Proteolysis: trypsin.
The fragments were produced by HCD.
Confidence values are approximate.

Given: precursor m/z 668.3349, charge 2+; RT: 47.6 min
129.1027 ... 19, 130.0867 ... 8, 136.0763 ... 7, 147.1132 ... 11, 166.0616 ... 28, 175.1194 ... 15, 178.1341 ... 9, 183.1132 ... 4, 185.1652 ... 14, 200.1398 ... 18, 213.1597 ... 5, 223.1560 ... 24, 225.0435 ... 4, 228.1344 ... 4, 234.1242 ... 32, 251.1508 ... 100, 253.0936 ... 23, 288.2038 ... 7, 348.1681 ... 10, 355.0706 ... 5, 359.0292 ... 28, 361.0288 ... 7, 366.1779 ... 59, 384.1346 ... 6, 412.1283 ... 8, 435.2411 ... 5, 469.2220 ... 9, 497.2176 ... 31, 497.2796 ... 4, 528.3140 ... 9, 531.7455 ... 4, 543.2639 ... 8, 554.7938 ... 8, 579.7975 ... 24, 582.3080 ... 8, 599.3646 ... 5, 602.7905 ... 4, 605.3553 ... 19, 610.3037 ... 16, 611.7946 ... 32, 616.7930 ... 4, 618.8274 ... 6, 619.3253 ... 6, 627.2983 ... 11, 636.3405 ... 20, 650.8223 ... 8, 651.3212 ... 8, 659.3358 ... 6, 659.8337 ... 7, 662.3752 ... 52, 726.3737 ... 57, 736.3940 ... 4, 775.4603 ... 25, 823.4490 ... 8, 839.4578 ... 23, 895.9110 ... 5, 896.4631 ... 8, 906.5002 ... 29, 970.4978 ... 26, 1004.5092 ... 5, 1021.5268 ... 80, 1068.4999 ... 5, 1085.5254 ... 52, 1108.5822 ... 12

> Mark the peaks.
175.12 → y_1 +R
288.20 → y_2 +L
435.24 → y_3 +M[Oxidation]
726.37 → y_6 +GPH
839.46 → y_7 +L
970.50 → y_8 +M
1085.53 → y_9 +D
543.26 → y_9(2+)
611.79 → y_10(2+) +H
251.15 → b_2 +LH
366.18 → b_3 +D
497.22 → b_4 +M
610.30 → b_5 +L
605.36 → y_5-64
662.38 → y_6-64
775.46 → y_7-64
906.50 → y_8-64
1021.53 → y_9-64
1068.50 → y_9-17
579.80 → y_10-64(2+)
602.79 → y_10-18(2+)
348.17 → b_3-18
223.16 → a_2
469.22 → a_4
582.31 → a_5
636.34 → precursor-64(2+)
659.34 → precursor-18(2+)
253.09 → HD internal
384.13 → HDM internal
659.83 → precursor-18(2+) isotope

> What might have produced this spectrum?
LHDMLGPHM[Oxidation]LR (prob. 0.99)

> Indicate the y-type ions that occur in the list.
y1, y2, y3, y6, y7, y8, y9 and y10.

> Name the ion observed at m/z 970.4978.
Identity of m/z 970.4978: y_8 - the last 8 residues (MLGPHMLR), charge 1+.

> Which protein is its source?
Chromodomain-helicase-DNA-binding protein 4 (CHD4, Q14839), residues 946 to 956.